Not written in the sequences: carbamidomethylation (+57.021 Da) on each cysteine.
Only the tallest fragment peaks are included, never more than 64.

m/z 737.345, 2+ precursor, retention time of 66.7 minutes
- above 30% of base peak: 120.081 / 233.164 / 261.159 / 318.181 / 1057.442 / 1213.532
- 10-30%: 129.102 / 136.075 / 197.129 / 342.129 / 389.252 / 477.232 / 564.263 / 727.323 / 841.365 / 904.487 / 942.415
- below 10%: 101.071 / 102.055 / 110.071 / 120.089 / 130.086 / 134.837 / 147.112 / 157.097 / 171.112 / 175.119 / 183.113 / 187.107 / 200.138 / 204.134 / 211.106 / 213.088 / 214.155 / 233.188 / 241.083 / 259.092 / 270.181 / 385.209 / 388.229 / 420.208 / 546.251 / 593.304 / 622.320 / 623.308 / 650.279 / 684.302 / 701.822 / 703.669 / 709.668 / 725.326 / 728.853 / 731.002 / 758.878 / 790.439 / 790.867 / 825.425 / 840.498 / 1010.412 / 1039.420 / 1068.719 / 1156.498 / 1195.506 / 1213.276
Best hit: FLGVDTNYSGTDGK
Confidence: near certain, 99%
PTMs: none; Molecular formula: C64H96N16O24; Share of listed intensity explained: 70%; Cleavages seen: 11 of 13; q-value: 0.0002; Order taken from the database: F1-L2, T11-D12
Peak annotations:
* 233.16 = a2
* 1213.53 = y12
* 120.08 = F immonium
* 1057.44 = y10
* 318.18 = b3
* 261.16 = b2
* 564.26 = y6
* 129.10 = y1-H2O
* 942.42 = y9
* 727.32 = y7
* 477.23 = y5
* 841.37 = y8
* 136.08 = Y immonium
* 1156.50 = y11
* 204.13 = y2
* 147.11 = y1
* 546.25 = y6-H2O
* 420.21 = y4
* 157.10 = int GV
* 187.11 = y2-NH3
* 171.11 = int LG
* 270.18 = int LGV
* 130.09 = y1-NH3
* 385.21 = int LGVD

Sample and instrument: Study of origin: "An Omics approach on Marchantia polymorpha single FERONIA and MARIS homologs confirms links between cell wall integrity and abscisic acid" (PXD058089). Sample: Marchantia polymorpha. Recorded for this sample: run type: fraction series; material: thallus with rhizoids; pooled conditions: Tak-1, Tak-2, Mpfer-1, Mpmri-1; extract: strong cation exchange fractionation; fraction: SCX fraction 6. Protease used: trypsin. These are HCD spectra acquired on Q Exactive Plus.